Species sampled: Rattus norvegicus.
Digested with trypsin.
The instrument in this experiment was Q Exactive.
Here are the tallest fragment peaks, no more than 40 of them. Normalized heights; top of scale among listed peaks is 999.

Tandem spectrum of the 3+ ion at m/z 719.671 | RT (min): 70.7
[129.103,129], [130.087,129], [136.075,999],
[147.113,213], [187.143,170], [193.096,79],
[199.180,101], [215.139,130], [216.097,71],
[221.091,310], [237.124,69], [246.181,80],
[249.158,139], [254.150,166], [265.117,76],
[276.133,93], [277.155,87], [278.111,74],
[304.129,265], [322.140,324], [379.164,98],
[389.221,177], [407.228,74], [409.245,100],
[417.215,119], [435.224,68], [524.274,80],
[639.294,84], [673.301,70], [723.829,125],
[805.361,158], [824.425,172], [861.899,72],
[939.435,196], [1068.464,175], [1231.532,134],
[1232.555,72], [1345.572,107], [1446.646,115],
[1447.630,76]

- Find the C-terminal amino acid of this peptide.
  Lysine, written K.

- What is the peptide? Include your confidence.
  YGTLIYTNYEN(deam)GKDDYVK (0.98)

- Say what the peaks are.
  129.103 → y1-H2O
130.087 → y1-NH3
136.075 → imm. Y
147.113 → y1
187.143 → int(TL-CO)
193.096 → a2
215.139 → int(TL)
216.097 → int(TN)
221.091 → b2
237.124 → int(YT-CO)
246.181 → y2
249.158 → int(IY-CO)
265.117 → int(YT)
277.155 → int(IY)
278.111 → int(NY)
304.129 → b3-H2O
322.140 → b3
379.164 → int(YTN)
407.228 → a4
409.245 → y3
417.215 → b4-H2O
435.224 → b4
524.274 → y4
639.294 → y5
673.301 → y11++
723.829 → y12++
805.361 → y13++
824.425 → y7
861.899 → y14++
939.435 → y8
1068.464 → y9
1231.532 → y10
1345.572 → y11
1446.646 → y12

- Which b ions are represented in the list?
  b2, b3 and b4.

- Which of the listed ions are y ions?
  y1, y2, y3, y4, y5, y7, y8, y9, y10, y11, y12, y13 and y14.

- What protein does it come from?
  Glutathione S-transferase P (Gstp1, P04906), residues 104 to 121.

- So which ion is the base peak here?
  m/z 136.075 is identified as imm. Y, representing the immonium ion of tyrosine.